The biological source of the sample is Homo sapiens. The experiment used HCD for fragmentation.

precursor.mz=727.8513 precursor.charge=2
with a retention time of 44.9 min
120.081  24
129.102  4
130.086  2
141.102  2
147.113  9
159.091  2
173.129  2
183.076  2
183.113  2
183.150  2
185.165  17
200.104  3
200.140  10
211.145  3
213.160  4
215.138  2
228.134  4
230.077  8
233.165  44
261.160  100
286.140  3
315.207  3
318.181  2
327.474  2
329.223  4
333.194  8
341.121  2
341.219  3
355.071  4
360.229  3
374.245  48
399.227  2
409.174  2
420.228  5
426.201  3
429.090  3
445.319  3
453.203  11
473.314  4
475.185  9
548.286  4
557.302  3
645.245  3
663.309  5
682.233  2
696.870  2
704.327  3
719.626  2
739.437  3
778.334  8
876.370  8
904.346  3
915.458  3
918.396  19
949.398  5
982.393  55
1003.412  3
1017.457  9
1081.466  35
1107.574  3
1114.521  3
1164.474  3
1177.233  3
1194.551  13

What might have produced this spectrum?
LFIVGM(+15.99)DDQSWK
P(correct): 99%
Lower-ranked matches: -

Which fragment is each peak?
y1 147.11, y2 333.19, y3 420.23, y4 548.29, y5 663.31, y6 778.33, y8 982.39, y9 1081.47, y10 1194.55, b2 261.16, b3 374.25, b4 473.31, y1-H2O 129.10, y1-NH3 130.09, y8-CH4SO 918.40, b9-H2O 1017.46, a2 233.17, a4 445.32, int(IV-CO) 185.17, int(IV) 213.16, int(FIV) 360.23, imm. F 120.08, imm. W 159.09

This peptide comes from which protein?
Acyl-coenzyme A thioesterase 6 (ACOT6, Q3I5F7), residues 319 to 330.

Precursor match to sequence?
By calculation the m/z is 727.8529, which means an error of -2.1 ppm.

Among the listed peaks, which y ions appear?
y1, y2, y3, y4, y5, y6, y8, y9 and y10.

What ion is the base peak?
Assignment for m/z 261.160: b2, i.e. the first 2 residues (LF), charge 1+.